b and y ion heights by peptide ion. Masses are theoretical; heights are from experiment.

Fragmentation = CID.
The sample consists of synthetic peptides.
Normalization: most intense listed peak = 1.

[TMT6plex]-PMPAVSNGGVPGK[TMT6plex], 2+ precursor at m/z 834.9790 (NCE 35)
(327.223, 0.01) b1
(376.276, 0.17) y1
(429.256, 0.01) y7²⁺
(433.297, 0.03) y2
(458.263, 0.29) b2
(530.350, 1.00) y3
(606.351, 0.01) y11²⁺
(626.353, 0.11) b4
(629.418, 0.04) y4
(686.440, 0.04) y5
(725.422, 0.20) b5
(743.461, 0.10) y6
(812.454, 0.15) b6
(857.504, 0.04) y7
(926.497, 0.09) b7
(944.536, 0.21) y8
(983.518, 0.03) b8
(1040.540, 0.19) b9
(1043.605, 0.06) y9
(1114.642, 0.03) y10
(1139.608, 0.70) b10
(1211.695, 0.42) y11
(1293.682, 0.02) b12
(1342.735, 0.03) y12

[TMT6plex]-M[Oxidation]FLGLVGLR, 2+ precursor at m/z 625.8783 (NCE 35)
(175.119, 0.02) y1
(288.203, 0.02) y2
(345.224, 0.11) y3
(377.206, 0.31) b1
(444.293, 0.09) y4
(524.274, 0.27) b2
(557.377, 0.06) y5
(614.398, 0.49) y6
(637.358, 0.21) b3
(694.380, 0.21) b4
(727.482, 0.46) y7
(807.464, 0.47) b5
(874.551, 1.00) y8
(906.532, 0.44) b6
(963.553, 0.43) b7
(1076.638, 0.37) b8

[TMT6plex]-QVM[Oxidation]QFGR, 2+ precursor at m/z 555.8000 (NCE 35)
(175.119, 0.21) y1
(232.140, 0.05) y2
(358.229, 1.00) b1
(377.189, 0.01) y6²⁺
(379.209, 0.13) y3
(457.297, 0.75) b2
(507.267, 0.25) y4
(604.333, 0.33) b3
(654.303, 0.25) y5
(732.391, 0.68) b4
(753.371, 0.55) y6
(879.460, 0.43) b5
(936.481, 0.39) b6

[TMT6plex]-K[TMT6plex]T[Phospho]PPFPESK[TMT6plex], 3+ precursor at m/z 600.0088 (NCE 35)
(294.218, 0.02) b1²⁺
(345.205, 0.05) y4²⁺
(376.276, 0.03) y1
(384.725, 0.33) b2²⁺
(418.739, 0.01) y5²⁺
(463.308, 0.03) y2
(515.792, 1.00) y7²⁺
(555.312, 0.10) b5²⁺
(587.428, 0.01) b1
(592.350, 0.01) y3
(668.359, 0.02) b7²⁺
(689.403, 0.11) y4
(768.442, 0.01) b2
(836.472, 0.02) y5
(933.524, 0.01) y6
(1030.577, 0.42) y7

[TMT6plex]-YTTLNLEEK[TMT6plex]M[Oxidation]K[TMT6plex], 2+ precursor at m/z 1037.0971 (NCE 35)
(880.569, 1.00) y3
(935.540, 1.00) b6
(1009.612, 1.00) y4
(1064.583, 1.00) b7
(1193.625, 1.00) b8

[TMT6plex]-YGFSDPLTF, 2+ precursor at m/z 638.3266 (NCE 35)
(267.134, 0.47) y2
(393.234, 0.05) b1
(477.271, 0.58) y4
(592.298, 0.11) y5
(597.323, 0.11) b3
(684.355, 0.11) b4
(799.382, 1.00) b5
(1009.519, 1.00) b7
(1110.567, 0.26) b8